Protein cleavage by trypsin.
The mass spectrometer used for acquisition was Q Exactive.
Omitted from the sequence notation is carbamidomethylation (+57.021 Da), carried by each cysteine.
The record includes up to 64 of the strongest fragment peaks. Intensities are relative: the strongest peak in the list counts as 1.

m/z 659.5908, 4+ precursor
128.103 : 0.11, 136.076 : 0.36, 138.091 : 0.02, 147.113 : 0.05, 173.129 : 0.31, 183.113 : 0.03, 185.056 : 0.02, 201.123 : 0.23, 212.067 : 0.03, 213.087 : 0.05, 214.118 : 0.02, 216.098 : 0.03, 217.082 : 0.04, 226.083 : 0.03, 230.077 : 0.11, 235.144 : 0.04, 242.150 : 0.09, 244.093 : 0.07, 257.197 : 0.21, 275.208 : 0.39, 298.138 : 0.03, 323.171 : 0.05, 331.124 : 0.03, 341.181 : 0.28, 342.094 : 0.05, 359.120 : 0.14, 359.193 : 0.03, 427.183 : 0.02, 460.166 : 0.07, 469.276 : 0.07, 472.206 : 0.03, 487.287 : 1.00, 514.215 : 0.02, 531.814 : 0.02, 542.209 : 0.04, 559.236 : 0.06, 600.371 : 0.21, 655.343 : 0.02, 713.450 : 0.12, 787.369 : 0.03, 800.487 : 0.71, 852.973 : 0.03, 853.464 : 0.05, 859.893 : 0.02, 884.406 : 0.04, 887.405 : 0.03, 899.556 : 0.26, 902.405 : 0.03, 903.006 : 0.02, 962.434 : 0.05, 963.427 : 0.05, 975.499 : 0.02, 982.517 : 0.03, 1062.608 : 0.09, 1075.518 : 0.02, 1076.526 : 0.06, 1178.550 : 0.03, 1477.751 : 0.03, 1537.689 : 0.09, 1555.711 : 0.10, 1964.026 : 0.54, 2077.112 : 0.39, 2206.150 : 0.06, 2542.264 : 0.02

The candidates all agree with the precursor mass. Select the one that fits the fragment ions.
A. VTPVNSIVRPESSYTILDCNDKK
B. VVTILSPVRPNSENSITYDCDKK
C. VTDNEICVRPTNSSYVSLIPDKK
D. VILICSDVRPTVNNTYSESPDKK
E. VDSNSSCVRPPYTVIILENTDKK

C (VTDNEICVRPTNSSYVSLIPDKK). The number of matched b and y ions is 3 for A, 2 for B, 17 for C, 4 for D and 2 for E.

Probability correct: 0.99
Annotation:
136.08: Y immonium
147.11: y1+
173.13: a2+
183.11: b2-H2O+
201.12: b2+
213.09: PD internal
216.10: TN internal
217.08: TD internal
226.08: NE-H2O internal
230.08: DN internal
235.14: y4-H2O++
244.09: NE internal
257.20: y2-H2O+
275.21: y2+
298.14: b3-H2O+
331.12: TDN internal
341.18: PDK internal
359.12: DNE internal
460.17: TDNE internal
469.28: y4-H2O+
472.21: DNEI internal
487.29: y4+
531.81: y9++
542.21: b5-NH3+
559.24: b5+
600.37: y5+
655.34: y17+++
713.45: y6+
787.37: b14++
800.49: y7+
852.97: y15++
859.89: b15-H2O++
899.56: y8+
982.52: y17++
1555.71: b14-H2O+
1964.03: y17+
2077.11: y18+
2206.15: y19+